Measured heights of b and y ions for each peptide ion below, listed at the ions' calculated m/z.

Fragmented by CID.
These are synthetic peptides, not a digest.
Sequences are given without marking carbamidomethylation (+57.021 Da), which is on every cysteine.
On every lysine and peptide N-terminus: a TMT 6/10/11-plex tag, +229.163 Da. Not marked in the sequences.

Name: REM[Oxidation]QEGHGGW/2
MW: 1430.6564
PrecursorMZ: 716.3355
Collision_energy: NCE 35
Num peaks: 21
257.11 1 y5++
262.12 2 y2+
319.14 3 y3+
386.27 16 b1+
456.20 23 y4+
460.23 9 b5++
488.74 22 b6++
513.22 52 y5+
515.31 22 b2+
557.27 90 b7++
585.78 57 b8++
614.29 100 b9++
642.26 38 y6+
662.35 30 b3+
770.32 2 y7+
790.41 13 b4+
917.36 18 y8+
919.45 53 b5+
976.47 13 b6+
1046.40 3 y9+
1113.53 3 b7+

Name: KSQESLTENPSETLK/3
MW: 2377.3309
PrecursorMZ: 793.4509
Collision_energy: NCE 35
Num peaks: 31
376.28 12 y1+
401.76 2 b3++
452.27 8 y6++
466.28 8 b4++
489.36 8 y2+
509.80 13 b5++
566.34 15 b6++
587.43 2 b1+
590.41 16 y3+
616.87 19 b7++
681.39 40 b8++
719.45 10 y4+
724.40 5 y11++
738.41 100 b9++
806.48 9 y5+
830.45 5 b11++
894.97 13 b12++
896.46 2 y14++
903.53 51 y6+
931.56 4 b4+
945.50 6 b13++
1002.04 5 b14++
1017.58 13 y7+
1018.59 7 b5+
1131.68 4 b6+
1146.62 5 y8+
1232.73 2 b7+
1247.67 4 y9+
1361.77 4 b8+
1447.78 1 y11+
1475.81 6 b9+

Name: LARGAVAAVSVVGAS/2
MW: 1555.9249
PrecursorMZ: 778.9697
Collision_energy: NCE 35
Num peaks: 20
333.18 2 y4+
414.29 1 b2+
434.78 1 b7++
470.30 4 b8++
519.83 12 b9++
563.35 38 b10++
570.39 1 b3+
612.88 51 b11++
662.42 75 b12++
690.93 100 b13++
698.45 2 b5+
726.45 79 b14++
760.42 2 y9+
797.52 3 b6+
868.56 3 b7+
939.59 5 b8+
1038.66 13 b9+
1125.69 5 b10+
1224.76 11 b11+
1323.83 2 b12+

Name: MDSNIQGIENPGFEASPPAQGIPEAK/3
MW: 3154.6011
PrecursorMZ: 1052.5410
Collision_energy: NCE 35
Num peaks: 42
337.21 1 y4++
376.28 5 y1+
447.31 6 y2+
476.24 1 b2+
576.36 2 y3+
618.86 86 y10++
662.38 12 y11++
673.41 100 y4+
677.31 1 b4+
697.90 3 y12++
762.42 4 y13++
786.49 7 y5+
790.40 10 b5+
835.95 2 y14++
843.51 29 y6+
864.46 1 y15++
912.99 35 y16++
918.46 13 b6+
970.01 12 y17++
971.57 6 y7+
975.48 3 b7+
1034.53 16 y18++
1042.61 6 y8+
1088.56 22 b8+
1091.07 1 y19++
1119.58 3 y20++
1139.66 8 y9+
1183.61 2 y21++
1217.60 27 b9+
1236.71 73 y10+
1323.75 13 y11+
1331.65 59 b10+
1340.69 1 y24++
1394.78 5 y12+
1398.21 1 y25++
1485.72 2 b12+
1523.83 2 y13+
1632.79 7 b13+
1727.92 2 y15+
1761.83 5 b14+
1832.87 12 b15+
1919.90 42 b16+

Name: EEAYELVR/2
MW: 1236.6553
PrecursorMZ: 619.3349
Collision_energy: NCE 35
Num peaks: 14
175.12 6 y1+
274.19 5 y2+
359.21 20 b1+
387.27 46 y3+
488.26 34 b2+
516.31 6 y4+
559.29 18 b3+
679.38 7 y5+
722.36 25 b4+
750.41 38 y6+
851.40 100 b5+
879.46 33 y7+
964.48 73 b6+
1063.55 48 b7+

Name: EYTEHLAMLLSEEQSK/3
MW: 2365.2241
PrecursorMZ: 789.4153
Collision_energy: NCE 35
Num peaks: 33
359.21 2 b1+
376.28 27 y1+
445.22 15 b5++
463.31 34 y2+
501.76 14 b6++
537.28 37 b7++
581.83 1 y8++
591.37 29 y3+
602.80 95 b8++
647.35 1 y9++
659.34 100 b9++
682.87 2 y10++
715.88 43 b10++
720.41 35 y4+
739.41 28 y11++
752.37 6 b4+
759.40 30 b11++
823.92 20 b12++
849.45 25 y5+
888.44 68 b13++
889.43 16 b5+
936.48 55 y6+
952.47 73 b14++
995.99 59 b15++
1002.51 4 b6+
1004.52 2 y15++
1049.57 20 y7+
1073.55 3 b7+
1162.65 6 y8+
1204.59 3 b8+
1293.69 2 y9+
1317.67 2 b9+
1364.73 1 y10+